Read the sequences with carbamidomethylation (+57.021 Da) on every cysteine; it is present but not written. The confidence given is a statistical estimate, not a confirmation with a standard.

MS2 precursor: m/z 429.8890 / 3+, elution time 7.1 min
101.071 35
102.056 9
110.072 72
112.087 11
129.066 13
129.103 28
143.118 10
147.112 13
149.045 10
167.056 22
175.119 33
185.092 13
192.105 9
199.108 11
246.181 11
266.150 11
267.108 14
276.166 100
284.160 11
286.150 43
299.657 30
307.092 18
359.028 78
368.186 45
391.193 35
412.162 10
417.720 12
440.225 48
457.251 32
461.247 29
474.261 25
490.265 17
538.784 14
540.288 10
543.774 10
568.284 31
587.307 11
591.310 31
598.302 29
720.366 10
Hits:
#1 NPELVHHNATR (99%)
PTMs: none
Elemental formula: C54H86N20O17
Theoretical neutral mass: 1286.6480 Da
Precursor mass error: -2.2 ppm
Matched intensity: 42%
Cleavages seen: 9 of 10
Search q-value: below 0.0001
From protein: Carbamoyltransferase family protein (MXAN_1288, Q1DCS8)
Protein positions: 151-161
Residues the ladder does not order: N8-A9
Assigned peaks: 175.119: y1, 276.166: y2, 461.247: y4, 598.302: y5, 299.657: y5^2, 368.186: y6^2, 417.720: y7^2, 474.261: y8^2, 538.784: y9^2, 587.307: y10^2, 102.056: immonium E, 110.072: immonium H, 112.087: immonium R-NH3

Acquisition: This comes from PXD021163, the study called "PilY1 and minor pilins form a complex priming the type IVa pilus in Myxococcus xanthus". The sample was prepared from Myxococcus xanthus DK 1622. Recorded for this sample: strain: DK1622 derivative. The digest was prepared with trypsin. Acquisition instrument: Q Exactive.